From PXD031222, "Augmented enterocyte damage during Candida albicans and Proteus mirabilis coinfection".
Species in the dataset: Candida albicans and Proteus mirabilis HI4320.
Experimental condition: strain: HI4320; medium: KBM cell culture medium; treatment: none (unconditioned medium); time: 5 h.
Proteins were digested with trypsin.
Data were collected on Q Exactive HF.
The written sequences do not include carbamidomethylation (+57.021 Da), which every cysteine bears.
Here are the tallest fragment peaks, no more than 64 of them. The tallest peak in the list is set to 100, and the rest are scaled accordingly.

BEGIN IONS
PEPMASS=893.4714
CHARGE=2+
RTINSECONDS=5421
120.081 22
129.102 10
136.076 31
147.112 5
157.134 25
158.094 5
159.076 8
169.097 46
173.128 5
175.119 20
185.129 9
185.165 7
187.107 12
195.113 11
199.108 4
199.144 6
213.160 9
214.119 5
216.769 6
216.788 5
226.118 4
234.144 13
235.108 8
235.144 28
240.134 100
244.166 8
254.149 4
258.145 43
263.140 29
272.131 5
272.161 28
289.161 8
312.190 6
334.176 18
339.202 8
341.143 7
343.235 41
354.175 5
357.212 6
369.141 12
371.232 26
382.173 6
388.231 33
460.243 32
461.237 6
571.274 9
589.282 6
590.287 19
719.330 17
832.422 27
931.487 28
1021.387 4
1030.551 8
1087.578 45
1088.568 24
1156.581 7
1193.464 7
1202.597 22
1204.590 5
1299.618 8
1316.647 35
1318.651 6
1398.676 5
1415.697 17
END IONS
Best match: VSAIVNN(deam)GVVLESDVNR
Reliability: 99%
Molecular formula: C75H128N22O28; Mass error: +0.8 ppm; Bond coverage: 14 of 16; From protein: Chaperone SurA (surA, B4F2I0); Residues: 32-48; Observed mass: 1784.928 Da
Peak annotations:
- 175.12: y1
- 289.16: y2
- 388.23: y3
- 590.29: y5
- 719.33: y6
- 832.42: y7
- 931.49: y8
- 1030.55: y9
- 1087.58: y10
- 1202.60: y11
- 1316.65: y12
- 1415.70: y13
- 187.11: b2
- 258.15: b3
- 371.23: b4
- 158.09: y1-NH3
- 272.13: y2-NH3
- 1299.62: y12-NH3
- 1398.68: y13-NH3
- 169.10: b2-H2O
- 240.13: b3-H2O
- 343.24: a4
- 157.13: int(AI-CO)
- 159.08: int(SA)
- 185.13: int(AI)
- 185.17: int(IV-CO)
- 199.14: int(VV)
- 213.16: int(IV)
- 214.12: int(VN)
- 254.15: int(SAI-H2O)
- 272.16: int(SAI)